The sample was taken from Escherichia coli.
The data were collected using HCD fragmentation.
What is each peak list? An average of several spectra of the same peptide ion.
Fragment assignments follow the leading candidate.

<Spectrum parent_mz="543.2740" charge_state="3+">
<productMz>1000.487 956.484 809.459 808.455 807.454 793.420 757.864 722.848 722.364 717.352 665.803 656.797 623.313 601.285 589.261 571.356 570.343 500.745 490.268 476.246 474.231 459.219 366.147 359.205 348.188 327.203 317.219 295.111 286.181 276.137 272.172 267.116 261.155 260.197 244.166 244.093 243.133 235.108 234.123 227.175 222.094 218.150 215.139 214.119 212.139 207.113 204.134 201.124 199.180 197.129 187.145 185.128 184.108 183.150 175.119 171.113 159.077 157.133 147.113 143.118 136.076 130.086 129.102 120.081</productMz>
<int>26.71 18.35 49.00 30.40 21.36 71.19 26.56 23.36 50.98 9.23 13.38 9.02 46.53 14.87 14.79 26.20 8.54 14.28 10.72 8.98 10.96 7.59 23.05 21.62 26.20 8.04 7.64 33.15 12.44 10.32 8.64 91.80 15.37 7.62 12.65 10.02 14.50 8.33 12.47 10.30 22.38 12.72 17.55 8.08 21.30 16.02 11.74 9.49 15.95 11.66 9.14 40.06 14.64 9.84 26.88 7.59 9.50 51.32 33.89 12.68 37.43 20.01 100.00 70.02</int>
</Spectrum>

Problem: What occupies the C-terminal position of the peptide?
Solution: The residue is arginine (R).

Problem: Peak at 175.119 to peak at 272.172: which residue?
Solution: The interval measures 97.053 and matches proline (P), residue mass 97.053.

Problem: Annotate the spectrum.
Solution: 157.13 is a2 | 175.12 is y1 | 185.13 is b2 | 272.17 is y2 | 359.21 is y3 | 474.23 is y4 | 500.75 is y8^2+ | 589.26 is y5 | 601.29 is y10^2+ | 656.80 is y11-H2O^2+ | 665.80 is y11^2+ | 717.35 is y6 | 757.86 is y13^2+ | 1000.49 is y8

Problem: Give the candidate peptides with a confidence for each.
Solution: IALENSPWKDDSPR (99%)

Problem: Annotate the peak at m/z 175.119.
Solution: The signal at m/z 175.119 corresponds to y1, namely the last residue (R), charge 1+.